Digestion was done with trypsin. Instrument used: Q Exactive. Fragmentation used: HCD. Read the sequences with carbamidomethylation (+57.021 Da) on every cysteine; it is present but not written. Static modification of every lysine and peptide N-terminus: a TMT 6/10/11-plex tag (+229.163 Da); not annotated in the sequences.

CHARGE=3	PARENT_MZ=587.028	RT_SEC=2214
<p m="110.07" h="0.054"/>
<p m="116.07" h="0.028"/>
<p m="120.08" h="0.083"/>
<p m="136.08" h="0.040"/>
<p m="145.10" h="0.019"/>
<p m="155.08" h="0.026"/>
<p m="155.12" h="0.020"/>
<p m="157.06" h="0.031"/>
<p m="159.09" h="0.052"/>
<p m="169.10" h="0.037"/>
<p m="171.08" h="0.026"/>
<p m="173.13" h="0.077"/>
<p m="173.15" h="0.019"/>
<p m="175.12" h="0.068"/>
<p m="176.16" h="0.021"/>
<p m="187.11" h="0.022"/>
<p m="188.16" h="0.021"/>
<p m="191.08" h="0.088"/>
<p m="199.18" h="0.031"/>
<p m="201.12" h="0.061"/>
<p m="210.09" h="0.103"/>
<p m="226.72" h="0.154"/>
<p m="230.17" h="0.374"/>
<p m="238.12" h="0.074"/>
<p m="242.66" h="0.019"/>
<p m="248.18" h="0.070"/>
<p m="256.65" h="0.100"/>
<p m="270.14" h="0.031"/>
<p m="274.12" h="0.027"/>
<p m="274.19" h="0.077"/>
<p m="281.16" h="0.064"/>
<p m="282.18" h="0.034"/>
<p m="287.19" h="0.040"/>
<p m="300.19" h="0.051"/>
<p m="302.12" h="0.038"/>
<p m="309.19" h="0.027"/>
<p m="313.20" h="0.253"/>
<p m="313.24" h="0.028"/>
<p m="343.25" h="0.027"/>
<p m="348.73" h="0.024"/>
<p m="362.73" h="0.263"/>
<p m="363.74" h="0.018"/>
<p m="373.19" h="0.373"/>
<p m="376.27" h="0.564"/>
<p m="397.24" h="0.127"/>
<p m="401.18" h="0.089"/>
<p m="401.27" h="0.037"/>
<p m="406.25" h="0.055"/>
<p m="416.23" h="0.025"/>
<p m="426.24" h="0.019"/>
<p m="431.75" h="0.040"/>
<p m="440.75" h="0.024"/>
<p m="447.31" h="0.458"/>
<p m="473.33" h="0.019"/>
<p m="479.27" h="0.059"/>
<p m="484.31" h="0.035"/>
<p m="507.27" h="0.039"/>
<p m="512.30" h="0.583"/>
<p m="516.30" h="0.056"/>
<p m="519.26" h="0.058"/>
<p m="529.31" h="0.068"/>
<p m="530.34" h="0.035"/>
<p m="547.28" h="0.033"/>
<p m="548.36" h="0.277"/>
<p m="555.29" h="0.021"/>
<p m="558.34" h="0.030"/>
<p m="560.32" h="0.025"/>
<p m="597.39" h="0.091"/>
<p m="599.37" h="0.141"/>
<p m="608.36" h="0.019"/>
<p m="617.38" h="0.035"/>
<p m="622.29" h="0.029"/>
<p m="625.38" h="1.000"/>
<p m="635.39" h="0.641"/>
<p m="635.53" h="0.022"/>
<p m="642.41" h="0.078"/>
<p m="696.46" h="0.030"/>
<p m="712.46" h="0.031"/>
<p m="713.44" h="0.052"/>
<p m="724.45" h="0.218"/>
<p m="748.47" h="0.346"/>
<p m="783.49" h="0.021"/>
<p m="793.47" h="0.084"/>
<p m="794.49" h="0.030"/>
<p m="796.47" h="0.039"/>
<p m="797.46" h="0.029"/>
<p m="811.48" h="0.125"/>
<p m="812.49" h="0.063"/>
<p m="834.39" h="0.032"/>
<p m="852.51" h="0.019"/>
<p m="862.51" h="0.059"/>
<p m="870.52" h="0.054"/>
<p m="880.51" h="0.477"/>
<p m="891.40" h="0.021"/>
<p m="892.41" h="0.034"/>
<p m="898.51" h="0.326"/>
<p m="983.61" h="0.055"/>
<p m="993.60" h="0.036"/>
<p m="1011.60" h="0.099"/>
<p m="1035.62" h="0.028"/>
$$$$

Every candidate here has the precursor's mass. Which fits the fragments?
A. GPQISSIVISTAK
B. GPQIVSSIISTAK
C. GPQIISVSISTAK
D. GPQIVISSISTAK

GPQIVSSIISTAK, option B. Match counts for b and y ions: 9 for A, 13 for B, 9 for C and 11 for D.

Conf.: near certain
Identified fragments:
internal VS-H2O 169.10
internal SI-CO 173.13
internal VS 187.11
internal SI 201.12
tag ion 230.17
internal IVS-H2O 282.18
b1 287.19
internal IVS 300.19
y4-H2O^2+ 309.19
y1 376.27
y2 447.31
a3 484.31
b3 512.30
y3 548.36
a4 597.39
b4-NH3 608.36
y4-H2O 617.38
b4 625.38
y4 635.39
a5 696.46
b5 724.45
y5 748.47
a6 783.49
b6-H2O 793.47
b6 811.48
b6 M+1 812.49
a7 870.52
b7-H2O 880.51
b7 898.51
a8 983.61
b8-H2O 993.60
b8 1011.60
y8 1035.62